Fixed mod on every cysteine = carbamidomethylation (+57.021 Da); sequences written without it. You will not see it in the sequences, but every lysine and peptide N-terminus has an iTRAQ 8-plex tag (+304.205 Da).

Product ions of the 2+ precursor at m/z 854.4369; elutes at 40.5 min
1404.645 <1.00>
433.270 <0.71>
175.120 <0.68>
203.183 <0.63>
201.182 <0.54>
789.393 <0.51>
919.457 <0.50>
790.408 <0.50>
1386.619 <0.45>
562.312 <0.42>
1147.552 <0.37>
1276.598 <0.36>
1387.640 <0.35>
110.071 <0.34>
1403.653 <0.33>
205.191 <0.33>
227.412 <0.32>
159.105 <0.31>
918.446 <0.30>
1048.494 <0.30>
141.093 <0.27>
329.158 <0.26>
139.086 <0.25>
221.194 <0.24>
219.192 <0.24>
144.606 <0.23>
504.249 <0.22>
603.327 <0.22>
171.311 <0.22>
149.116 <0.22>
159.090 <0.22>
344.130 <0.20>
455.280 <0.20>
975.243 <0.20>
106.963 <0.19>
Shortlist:
1) QEVEEWVASGNR (confidence 0.90)
Mods: only the fixed ones
Molecular formula: C66[13C]7H114N21[15N]O25
Monoisotopic mass: 1706.8531 Da
Precursor mass error: +3.6 ppm
Bond coverage: 7 of 11
Order not fixed by the main ion series: V3-E4, A8-N11
Peak assignments: 433.270 (b1), 175.120 (y1), 789.393 (y7), 919.457 (b5), 562.312 (b2), 918.446 (y8), 329.158 (y3-NH3), 504.249 (y5), 603.327 (y6), 159.090 (Imm-W)

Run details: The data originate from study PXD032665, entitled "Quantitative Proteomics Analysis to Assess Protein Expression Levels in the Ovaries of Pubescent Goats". The sample was taken from Capra hircus. Protease used: trypsin. Measurements were performed with Q Exactive HF as the instrument.